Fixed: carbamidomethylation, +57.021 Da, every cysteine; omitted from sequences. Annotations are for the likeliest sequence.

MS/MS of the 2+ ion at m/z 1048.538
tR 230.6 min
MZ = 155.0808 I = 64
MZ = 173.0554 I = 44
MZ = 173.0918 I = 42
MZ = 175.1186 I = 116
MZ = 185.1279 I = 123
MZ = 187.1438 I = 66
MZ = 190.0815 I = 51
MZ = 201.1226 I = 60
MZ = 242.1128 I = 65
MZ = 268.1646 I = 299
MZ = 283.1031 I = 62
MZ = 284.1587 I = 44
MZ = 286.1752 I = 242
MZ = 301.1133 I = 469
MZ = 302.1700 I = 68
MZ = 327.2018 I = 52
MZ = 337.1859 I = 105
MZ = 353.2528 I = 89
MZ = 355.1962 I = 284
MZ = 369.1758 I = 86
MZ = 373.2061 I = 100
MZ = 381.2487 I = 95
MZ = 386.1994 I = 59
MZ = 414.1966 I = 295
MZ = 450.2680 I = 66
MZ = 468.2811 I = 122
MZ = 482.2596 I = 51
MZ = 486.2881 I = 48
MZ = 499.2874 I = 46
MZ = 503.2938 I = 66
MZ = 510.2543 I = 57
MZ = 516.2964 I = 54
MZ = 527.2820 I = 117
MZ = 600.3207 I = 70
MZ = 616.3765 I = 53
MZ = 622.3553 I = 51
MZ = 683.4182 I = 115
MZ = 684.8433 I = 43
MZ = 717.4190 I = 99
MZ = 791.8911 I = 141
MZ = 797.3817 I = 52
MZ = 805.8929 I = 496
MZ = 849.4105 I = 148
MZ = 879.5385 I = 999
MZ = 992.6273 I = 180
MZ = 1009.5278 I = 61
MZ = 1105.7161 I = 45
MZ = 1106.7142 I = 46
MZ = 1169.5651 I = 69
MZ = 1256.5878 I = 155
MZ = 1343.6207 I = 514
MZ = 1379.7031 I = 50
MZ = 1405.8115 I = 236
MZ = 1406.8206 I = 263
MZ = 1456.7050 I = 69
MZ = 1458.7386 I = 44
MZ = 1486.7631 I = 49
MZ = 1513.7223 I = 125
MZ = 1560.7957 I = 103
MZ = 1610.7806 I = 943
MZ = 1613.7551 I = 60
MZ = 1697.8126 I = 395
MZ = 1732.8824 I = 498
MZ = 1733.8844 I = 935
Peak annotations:
175.1186	y1
503.2938	y4
616.3765	y5
717.4190	y6
1009.5278	y8
1169.5651	y9
1256.5878	y10
1343.6207	y11
1456.7050	y12
1513.7223	y13
1610.7806	y14
805.8929	y14 2+
1697.8126	y15
849.4105	y15 2+
185.1279	b2
286.1752	b3
486.2881	b5
797.3817	y14-NH3 2+
268.1646	b3-H2O
381.2487	b4-H2O
468.2811	b5-H2O
622.3553	b7-H2O
155.0808	int. PG
173.0918	int. AT
201.1226	int. IS
242.1128	int. SPG
284.1587	int. TIS-H2O
302.1700	int. TIS
355.1962	int. ISPG
373.2061	int. ATIS
Putative IDs:
* IATISPGISSCEYTLNTLR: 0.99
Mods: only the fixed ones; Molecular formula: C90H150N24O31S; Theoretical neutral mass: 2095.0620 Da; Intensity explained: 47%; Bond coverage: 14 of 18; Taxon: Homo sapiens; Order not fixed by the main ion series: I1-A2, E12-Y13, N16-L18

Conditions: The biological source of the sample is Homo sapiens. Ions fragmented via HCD.